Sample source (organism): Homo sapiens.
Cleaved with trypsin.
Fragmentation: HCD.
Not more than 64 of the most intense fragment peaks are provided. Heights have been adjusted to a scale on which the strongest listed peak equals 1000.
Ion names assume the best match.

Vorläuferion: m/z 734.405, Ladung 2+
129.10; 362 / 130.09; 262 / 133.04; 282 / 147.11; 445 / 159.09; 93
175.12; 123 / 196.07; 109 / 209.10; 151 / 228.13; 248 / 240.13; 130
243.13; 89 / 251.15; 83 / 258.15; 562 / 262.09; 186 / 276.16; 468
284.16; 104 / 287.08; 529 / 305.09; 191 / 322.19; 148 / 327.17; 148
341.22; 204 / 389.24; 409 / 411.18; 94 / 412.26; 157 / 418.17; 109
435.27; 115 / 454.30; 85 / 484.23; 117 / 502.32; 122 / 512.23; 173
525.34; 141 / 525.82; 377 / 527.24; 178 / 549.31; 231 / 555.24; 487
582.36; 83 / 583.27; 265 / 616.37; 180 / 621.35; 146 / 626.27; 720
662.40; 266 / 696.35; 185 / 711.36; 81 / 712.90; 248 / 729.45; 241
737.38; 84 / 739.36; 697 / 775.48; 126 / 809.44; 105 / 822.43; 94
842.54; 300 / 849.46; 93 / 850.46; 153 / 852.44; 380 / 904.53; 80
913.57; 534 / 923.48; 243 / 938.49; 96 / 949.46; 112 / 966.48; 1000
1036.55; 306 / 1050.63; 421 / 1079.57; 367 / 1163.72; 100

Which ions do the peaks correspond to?
129.10 → y_1-H2O
130.09 → y_1-NH3
133.04 → C(cam) immonium
147.11 → y_1
209.10 → internal HA
228.13 → internal LN
243.13 → internal LE
251.15 → internal LH
258.15 → y_2-H2O
276.16 → y_2
287.08 → b_2-H2O
305.09 → b_2
322.19 → internal LHA
341.22 → internal ILN
389.24 → y_3
411.18 → internal C[Carbamidomethyl]LH
412.26 → internal AILN
418.17 → b_3
435.27 → internal LHAI
454.30 → internal ILNI
502.32 → y_4
525.82 → y_9++
527.24 → a_4
555.24 → b_4
582.36 → y_10++
616.37 → y_5
626.27 → b_5
711.36 → a_6
729.45 → y_6
739.36 → b_6
842.54 → y_7
852.44 → b_7
913.57 → y_8
938.49 → a_8
949.46 → b_8-NH3
966.48 → b_8
1050.63 → y_9
1079.57 → b_9
1163.72 → y_10

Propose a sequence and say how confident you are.
[Carbamyl]-TC[Carbamidomethyl]LHAILNILEK, very high

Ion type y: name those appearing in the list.
y1, y2, y3, y4, y5, y6, y7, y8, y9 and y10.

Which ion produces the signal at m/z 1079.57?
m/z 1079.57 corresponds to b_9, i.e. the first 9 residues (TCLHAILNI), charge 1+.

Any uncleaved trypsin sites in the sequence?
No missed sites.